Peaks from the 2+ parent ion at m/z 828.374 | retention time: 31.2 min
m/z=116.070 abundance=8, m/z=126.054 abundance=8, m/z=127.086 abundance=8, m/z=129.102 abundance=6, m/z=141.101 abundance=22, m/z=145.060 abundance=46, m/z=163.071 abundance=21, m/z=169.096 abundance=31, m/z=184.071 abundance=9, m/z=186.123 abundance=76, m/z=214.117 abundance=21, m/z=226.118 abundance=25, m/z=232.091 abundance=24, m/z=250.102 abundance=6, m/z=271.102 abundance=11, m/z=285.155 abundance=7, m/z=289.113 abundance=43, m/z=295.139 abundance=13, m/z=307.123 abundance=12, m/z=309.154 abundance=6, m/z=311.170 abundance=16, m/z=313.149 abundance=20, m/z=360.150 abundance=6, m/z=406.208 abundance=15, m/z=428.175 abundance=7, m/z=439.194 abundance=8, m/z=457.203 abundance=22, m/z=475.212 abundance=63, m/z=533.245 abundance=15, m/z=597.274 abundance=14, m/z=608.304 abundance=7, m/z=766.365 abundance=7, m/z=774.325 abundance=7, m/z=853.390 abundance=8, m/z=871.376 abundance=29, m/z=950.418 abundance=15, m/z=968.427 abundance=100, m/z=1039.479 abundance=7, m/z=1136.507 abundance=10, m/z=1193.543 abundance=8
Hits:
1. NVPPPNTTSASDPAGSGS (90%)
Modified residues: none; Molecular formula: C67H106N20O29; Theoretical neutral mass: 1654.7435 Da; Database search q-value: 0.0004; Protein match: Putative regulatory protein FmdB zinc ribbon domain-containing protein (NITMOv2_1099, A0A0K2G9B5); Location: 84-101; Taxon: Nitrospira moscoviensis; Order not fixed by the main ion series: N1-V2, P4-D12, P13-A14, G17-S18
Explained peaks:
mz,ion
141.101,internal PA-CO
145.060,y2-H2O
163.071,y2
169.096,internal PA
186.123,a2
214.117,b2
226.118,internal PAG
232.091,y3-H2O
250.102,y3
289.113,y4-H2O
295.139,internal PNT-H2O
307.123,y4
309.154,internal PPN
311.170,b3
313.149,internal PNT
360.150,y5-H2O
406.208,internal PPPN
457.203,y6-H2O
475.212,y6
608.304,internal PPPNTT

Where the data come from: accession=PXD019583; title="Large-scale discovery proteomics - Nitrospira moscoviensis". Taxonomy: Nitrospira moscoviensis. The proteins were cleaved with trypsin. Mass spectrometer used: Q Exactive.